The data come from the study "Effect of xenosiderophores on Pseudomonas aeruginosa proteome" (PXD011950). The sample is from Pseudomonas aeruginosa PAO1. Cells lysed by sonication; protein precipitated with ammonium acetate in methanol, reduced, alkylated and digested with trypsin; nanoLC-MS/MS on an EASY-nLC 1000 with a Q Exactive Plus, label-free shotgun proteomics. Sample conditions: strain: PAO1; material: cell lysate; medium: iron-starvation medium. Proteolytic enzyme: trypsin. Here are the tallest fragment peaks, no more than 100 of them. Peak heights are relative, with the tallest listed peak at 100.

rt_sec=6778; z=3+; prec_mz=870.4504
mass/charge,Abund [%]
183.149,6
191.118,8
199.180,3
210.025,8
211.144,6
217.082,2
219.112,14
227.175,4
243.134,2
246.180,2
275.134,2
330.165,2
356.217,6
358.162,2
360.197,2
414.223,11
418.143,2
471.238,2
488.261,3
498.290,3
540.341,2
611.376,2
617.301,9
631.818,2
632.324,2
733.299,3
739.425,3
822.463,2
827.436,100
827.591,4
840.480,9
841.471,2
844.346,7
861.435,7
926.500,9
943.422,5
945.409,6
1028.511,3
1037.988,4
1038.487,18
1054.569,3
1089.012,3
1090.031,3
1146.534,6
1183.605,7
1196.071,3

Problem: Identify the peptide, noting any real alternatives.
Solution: LLELAAQTPIDTC[+57.0215]EQVPLEQAGGR
ID confidence: 0.99

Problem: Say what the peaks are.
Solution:
internal-PI-CO	183.149
a2	199.180
internal-PI	211.144
internal-DT	217.082
b2	227.175
internal-LE	243.134
internal-IDT	330.165
b3	356.217
y4	360.197
y8^2+	414.223
y5-NH3	471.238
y5	488.261
b5	540.341
b6	611.376
y6	617.301
b7	739.425
b8-H2O	822.463
y8	827.436
b8	840.480
y9	926.500
y10	1054.569
y11	1183.605

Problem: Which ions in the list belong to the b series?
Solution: b2, b3, b5, b6, b7 and b8.

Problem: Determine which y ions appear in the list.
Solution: y4, y5, y6, y8, y9, y10 and y11.

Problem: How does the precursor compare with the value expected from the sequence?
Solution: Calculation gives m/z 870.4462, hence an error of +4.9 ppm.

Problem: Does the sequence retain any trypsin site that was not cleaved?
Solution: None present.